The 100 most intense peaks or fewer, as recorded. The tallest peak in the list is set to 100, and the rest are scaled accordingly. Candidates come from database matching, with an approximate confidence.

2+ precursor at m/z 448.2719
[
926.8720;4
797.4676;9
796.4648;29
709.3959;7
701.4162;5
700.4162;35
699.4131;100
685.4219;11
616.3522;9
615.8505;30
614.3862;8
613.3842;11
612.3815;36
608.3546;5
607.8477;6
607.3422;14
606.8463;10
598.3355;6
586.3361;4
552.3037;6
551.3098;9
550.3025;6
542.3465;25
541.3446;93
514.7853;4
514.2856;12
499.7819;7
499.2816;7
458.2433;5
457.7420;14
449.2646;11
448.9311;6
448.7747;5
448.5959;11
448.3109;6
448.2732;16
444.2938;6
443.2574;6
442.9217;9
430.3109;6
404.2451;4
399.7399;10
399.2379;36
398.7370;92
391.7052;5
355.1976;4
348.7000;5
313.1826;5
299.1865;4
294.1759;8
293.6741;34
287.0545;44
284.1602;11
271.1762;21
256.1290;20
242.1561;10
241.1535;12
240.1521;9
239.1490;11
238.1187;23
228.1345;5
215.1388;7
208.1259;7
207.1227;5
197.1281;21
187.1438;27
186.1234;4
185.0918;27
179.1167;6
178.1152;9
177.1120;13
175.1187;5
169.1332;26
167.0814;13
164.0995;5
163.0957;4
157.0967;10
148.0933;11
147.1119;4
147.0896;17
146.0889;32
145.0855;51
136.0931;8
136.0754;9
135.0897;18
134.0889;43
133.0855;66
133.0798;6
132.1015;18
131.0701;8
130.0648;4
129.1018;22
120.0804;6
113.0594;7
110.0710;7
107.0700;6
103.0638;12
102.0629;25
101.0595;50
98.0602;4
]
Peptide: VPSAPGRVL
Match probability: 99%
Mods: none
Precursor neutral mass: 894.529 Da
Fragment ions:
mz,ion
699.4131,y7+
541.3446,y5+
398.7370,y8++
399.2379,y8++ 13C
612.3815,y6+
700.4162,y7+ 13C
796.4648,y8+
169.1332,a2+
542.3465,y5+ 13C
238.1187,int. PSA-H2O
197.1281,b2+
271.1762,y5++
256.1290,int. PSA
132.1015,y1+
448.2732,precursor++
613.3842,y6+ 13C
284.1602,b3+
399.7399,y8++ 13C2
797.4676,y8+ 13C
614.3862,y6+ 13C2
444.2938,y4+
701.4162,y7+ 13C2
448.7747,precursor++ 13C
355.1976,b4+

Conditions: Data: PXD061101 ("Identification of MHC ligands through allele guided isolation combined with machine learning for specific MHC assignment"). Source species: Homo sapiens. Sample conditions: strain: LP-1; material: cell line MHC class I immunopeptides; extract: 20% acetonitrile C18 elution. The samples were not digested with a protease. These are HCD spectra acquired on Q Exactive.